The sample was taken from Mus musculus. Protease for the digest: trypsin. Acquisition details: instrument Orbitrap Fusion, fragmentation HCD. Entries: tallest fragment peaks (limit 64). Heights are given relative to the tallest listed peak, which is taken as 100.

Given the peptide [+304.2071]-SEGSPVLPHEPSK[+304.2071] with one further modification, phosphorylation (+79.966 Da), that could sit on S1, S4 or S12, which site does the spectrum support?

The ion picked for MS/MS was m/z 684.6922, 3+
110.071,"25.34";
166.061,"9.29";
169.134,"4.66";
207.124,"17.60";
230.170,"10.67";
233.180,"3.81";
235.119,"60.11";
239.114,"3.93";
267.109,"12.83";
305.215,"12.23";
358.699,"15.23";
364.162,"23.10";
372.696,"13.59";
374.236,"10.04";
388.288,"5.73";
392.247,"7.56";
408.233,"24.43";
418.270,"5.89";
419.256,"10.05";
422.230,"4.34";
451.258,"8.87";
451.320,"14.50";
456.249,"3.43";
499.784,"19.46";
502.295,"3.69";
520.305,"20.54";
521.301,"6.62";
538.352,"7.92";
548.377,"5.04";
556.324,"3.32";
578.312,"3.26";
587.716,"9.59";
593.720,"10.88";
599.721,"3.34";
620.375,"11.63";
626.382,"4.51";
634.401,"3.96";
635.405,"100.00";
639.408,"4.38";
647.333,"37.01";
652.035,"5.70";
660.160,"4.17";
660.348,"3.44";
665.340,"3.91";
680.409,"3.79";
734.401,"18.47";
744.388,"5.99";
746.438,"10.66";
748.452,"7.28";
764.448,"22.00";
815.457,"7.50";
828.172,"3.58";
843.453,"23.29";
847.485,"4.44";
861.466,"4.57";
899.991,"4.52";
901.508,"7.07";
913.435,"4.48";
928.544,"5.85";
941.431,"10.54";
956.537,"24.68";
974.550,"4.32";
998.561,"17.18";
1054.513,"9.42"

Judged by b1 at 392.247 and b3 at 578.312, the fit is to S4 and not to S1. A modification at S4 accounts for y6^2 at 499.784, y3 at 635.405 and y4 at 764.448, whereas one at S12 does not. The modified site is S4, giving [+304.2071]-SEGS[+79.9663]PVLPHEPSK[+304.2071].

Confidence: 99%
Peak identities: 451.320 [y1 +K[+304.2071]], 538.352 [y2 +S], 635.405 [y3 +P], 764.448 [y4 +E], 901.508 [y5 +H], 451.258 [y5^2], 998.561 [y6 +P], 499.784 [y6^2], 556.324 [y7^2 +L], 392.247 [b1 +[+304.2071]-S], 578.312 [b3 +EG], 941.431 [b6 +S[+79.9663]PV], 1054.513 [b7 +L], 746.438 [y4-H2O], 647.333 [b4-H3PO4], 744.388 [b5-H3PO4], 843.453 [b6-H3PO4], 956.537 [b7-H3PO4], 660.348 [b10-H3PO4^2], 913.435 [a6], 652.035 [parent-H3PO4^3], 207.124 [internal-PH-CO], 235.119 [internal-PH], 239.114 [internal-HE-CO], 267.109 [internal-HE], 364.162 [internal-PHE], 110.071 [Imm-H], 305.215 [tag ion]